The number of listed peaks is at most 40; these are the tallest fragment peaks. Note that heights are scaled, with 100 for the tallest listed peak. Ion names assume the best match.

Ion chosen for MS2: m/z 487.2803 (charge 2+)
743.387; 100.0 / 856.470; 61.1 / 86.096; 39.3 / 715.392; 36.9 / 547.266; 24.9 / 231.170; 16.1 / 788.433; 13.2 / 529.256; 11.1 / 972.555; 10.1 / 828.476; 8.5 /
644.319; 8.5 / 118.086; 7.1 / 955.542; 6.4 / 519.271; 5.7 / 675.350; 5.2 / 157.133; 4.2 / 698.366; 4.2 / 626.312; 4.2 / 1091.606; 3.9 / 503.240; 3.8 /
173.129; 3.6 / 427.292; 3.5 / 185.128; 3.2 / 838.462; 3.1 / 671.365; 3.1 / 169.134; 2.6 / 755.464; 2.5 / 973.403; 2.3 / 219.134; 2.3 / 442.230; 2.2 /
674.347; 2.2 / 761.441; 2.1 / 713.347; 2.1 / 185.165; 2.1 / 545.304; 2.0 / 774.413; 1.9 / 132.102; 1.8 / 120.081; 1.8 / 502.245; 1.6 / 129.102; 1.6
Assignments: 118.086 y1 | 231.170 y2 | 427.292 y4 | 547.266 b5 | 644.319 b6 | 743.387 b7 | 856.470 b8 | 529.256 b5-H2O | 626.312 b6-H2O | 838.462 b8-H2O | 519.271 a5 | 715.392 a7 | 828.476 a8 | 86.096 imm(L/I)
Peptide: RMTGTPVLV (almost certain)
Calculated mass: 972.5426 Da
Error: +3.5 ppm
Observed mass: 972.546 Da

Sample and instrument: Sample source (organism): Homo sapiens. Conditions of this sample: run type: fraction series; strain: SK-N-MC expressing HLA-A*02:01; material: cells; health: Ewing sarcoma; treatment: untreated; extract: HLA class I peptides (bb7.2 immunoprecipitation); fraction: 9. Digestion protocol: none (no protease). The peptides were measured on Orbitrap Fusion.